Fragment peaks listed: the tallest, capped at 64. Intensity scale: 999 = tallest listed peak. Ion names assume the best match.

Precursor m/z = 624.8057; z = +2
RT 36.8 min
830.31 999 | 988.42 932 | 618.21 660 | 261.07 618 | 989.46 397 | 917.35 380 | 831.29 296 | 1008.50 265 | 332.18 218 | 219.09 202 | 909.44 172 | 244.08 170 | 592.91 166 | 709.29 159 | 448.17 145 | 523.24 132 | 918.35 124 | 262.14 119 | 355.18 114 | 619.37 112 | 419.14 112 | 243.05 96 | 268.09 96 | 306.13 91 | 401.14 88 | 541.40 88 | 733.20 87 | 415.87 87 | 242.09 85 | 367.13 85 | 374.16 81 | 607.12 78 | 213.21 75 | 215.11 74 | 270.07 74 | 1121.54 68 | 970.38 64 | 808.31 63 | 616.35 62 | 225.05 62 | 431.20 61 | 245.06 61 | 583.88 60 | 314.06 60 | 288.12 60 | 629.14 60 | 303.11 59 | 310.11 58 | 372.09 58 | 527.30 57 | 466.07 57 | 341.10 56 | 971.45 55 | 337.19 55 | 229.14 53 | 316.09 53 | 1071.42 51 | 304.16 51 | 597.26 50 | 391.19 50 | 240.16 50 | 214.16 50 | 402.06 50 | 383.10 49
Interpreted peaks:
243.05: b2-H2O
244.08: y2-H2O or b2-NH3
261.07: b2
262.14: y2
314.06: b3-H2O
332.18: b3
367.13: y6(2+)
391.19: a4
401.14: b4-H2O
415.87: y7(2+)
419.14: b4
431.20: y3-NH3
448.17: y3
618.21: y5
619.37: y5 isotope
733.20: y6
830.31: y7
831.29: y7 isotope
917.35: y8
918.35: y8 isotope
988.42: y9
989.46: y9 isotope
Candidates:
#1 LM[+15.9949]ASPDGLWSR (confidence 99%)
PTMs: oxidation on M2; Theoretical neutral mass: 1247.5969 Da; Mass error: -0.0 ppm; Source protein: Sporulation-killing factor biosynthesis protein SkfC (skfC, O31425); Protein positions: 144-154; Species: Bacillus subtilis; Observed mass: 1247.597 Da

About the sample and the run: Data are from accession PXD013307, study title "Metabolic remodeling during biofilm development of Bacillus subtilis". Taxon: Bacillus subtilis subsp. subtilis NCIB 3610 = ATCC 6051 = DSM 10. Recorded for this sample: strain: NCIB 3610; material: pellicle biofilm cells; time: 28 h. Digest: trypsin. Precursors were fragmented using HCD. Fragments were measured at unit resolution, so match them within 0.5 m/z.